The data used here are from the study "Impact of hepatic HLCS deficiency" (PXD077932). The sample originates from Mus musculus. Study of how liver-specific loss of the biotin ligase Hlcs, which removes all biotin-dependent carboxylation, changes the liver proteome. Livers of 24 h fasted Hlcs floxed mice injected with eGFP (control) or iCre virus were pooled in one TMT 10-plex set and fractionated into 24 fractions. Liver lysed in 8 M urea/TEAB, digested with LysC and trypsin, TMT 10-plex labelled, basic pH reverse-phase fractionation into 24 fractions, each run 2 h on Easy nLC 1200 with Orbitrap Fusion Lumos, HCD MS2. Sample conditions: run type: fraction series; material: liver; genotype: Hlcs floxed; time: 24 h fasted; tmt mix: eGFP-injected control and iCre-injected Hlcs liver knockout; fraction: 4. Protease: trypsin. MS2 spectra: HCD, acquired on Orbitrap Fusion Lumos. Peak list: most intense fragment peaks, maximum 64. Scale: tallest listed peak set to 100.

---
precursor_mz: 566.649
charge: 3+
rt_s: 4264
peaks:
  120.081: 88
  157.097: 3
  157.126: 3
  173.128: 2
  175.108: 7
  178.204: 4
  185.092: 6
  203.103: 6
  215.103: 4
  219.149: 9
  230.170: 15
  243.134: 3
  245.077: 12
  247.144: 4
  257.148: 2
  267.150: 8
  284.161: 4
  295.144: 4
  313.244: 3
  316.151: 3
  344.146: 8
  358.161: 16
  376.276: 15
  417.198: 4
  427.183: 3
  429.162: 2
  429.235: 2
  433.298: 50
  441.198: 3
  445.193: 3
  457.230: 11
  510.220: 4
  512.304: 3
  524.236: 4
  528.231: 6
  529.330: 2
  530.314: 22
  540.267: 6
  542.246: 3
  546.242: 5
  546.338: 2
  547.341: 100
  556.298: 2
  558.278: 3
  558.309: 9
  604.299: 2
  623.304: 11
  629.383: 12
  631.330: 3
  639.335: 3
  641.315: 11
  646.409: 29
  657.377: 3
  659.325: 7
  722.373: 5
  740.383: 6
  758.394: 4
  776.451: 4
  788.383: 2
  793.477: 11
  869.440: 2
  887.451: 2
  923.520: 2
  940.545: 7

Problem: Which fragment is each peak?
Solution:
- 376.28: y1
- 433.30: y2
- 547.34: y3
- 646.41: y4
- 793.48: y5
- 940.55: y6
- 203.10: b2
- 417.20: b4
- 546.24: b5
- 659.33: b6
- 758.39: b7
- 529.33: y3-18
- 530.31: y3-17
- 629.38: y4-17
- 776.45: y5-17
- 923.52: y6-17
- 185.09: b2-18
- 284.16: b3-18
- 528.23: b5-18
- 641.32: b6-18
- 740.38: b7-18
- 887.45: b8-18
- 175.11: a2
- 631.33: a6
- 215.10: internal VD
- 219.15: internal VF-28
- 243.13: internal EL
- 245.08: internal DE
- 247.14: internal VF
- 267.15: internal FF-28
- 295.14: internal FF
- 316.15: internal TVD
- 344.15: internal VDE
- 358.16: internal DEL
- 445.19: internal TVDE
- 457.23: internal VDEL
- 120.08: immonium F
- 230.17: tag ion

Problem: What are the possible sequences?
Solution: TTVDELVFFVNGK(+229.16), firm, 99%